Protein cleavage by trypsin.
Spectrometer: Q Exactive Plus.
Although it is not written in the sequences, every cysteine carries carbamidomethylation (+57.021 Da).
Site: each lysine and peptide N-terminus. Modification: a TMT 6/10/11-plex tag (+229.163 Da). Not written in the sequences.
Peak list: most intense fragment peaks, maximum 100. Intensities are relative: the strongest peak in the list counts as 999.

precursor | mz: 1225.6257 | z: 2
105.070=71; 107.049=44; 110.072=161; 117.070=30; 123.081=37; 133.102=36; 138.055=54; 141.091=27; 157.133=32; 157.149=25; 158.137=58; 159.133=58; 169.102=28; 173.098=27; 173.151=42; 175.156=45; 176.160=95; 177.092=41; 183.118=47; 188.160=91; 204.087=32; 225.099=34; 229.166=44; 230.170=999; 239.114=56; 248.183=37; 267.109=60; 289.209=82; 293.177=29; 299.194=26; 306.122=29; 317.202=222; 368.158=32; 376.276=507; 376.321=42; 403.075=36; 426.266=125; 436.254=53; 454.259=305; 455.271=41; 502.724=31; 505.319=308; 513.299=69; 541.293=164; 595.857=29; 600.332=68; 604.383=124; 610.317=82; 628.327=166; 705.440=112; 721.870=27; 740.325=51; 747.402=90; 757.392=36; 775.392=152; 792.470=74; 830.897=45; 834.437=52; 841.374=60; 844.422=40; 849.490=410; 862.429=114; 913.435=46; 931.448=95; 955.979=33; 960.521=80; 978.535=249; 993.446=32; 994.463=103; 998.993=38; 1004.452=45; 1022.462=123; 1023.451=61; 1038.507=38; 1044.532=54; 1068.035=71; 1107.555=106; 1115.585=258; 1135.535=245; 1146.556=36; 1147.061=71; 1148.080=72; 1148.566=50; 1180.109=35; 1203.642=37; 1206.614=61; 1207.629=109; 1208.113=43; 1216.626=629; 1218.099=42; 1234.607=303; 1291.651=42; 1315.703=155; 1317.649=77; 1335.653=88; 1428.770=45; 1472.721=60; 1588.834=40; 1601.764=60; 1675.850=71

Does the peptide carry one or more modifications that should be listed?
None to report.

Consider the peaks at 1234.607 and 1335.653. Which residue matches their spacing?
Between the peaks lies a gap of 101.046, matching threonine (T), for which the residue mass is 101.048.

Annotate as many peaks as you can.
imm. H (110.072), int HS (225.099), tag ion (230.170), int TH (239.114), int HE (267.109), a(1)+ (289.209), b(1)+ (317.202), int THE (368.158), y(1)+ (376.276), a(2)+ (426.266), b(2)-H2O+ (436.254), b(2)+ (454.259), y(2)+ (505.319), a(3)+ (513.299), b(3)+ (541.293), a(4)+ (600.332), y(3)+ (604.383), b(4)-H2O+ (610.317), b(4)+ (628.327), y(4)+ (705.440), a(5)+ (747.402), b(5)-H2O+ (757.392), b(5)+ (775.392), y(5)+ (792.470), b(6)-H2O+ (844.422), y(6)+ (849.490), b(6)+ (862.429), y(7)-H2O+ (960.521), y(7)+ (978.535), a(7)+ (994.463), y(16)++ (998.993), b(7)-H2O+ (1004.452), b(7)+ (1022.462), y(8)+ (1115.585), b(8)+ (1135.535), a(9)+ (1206.614), y(9)+ (1216.626), b(9)+ (1234.607), y(10)+ (1315.703), b(10)-H2O+ (1317.649), b(10)+ (1335.653), y(11)+ (1428.770), b(11)+ (1472.721), y(12)+ (1588.834), b(12)+ (1601.764), y(13)+ (1675.850)

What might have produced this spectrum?
SHSSFSCLVTHEGSTVEK
Assignment confidence: secure, 99%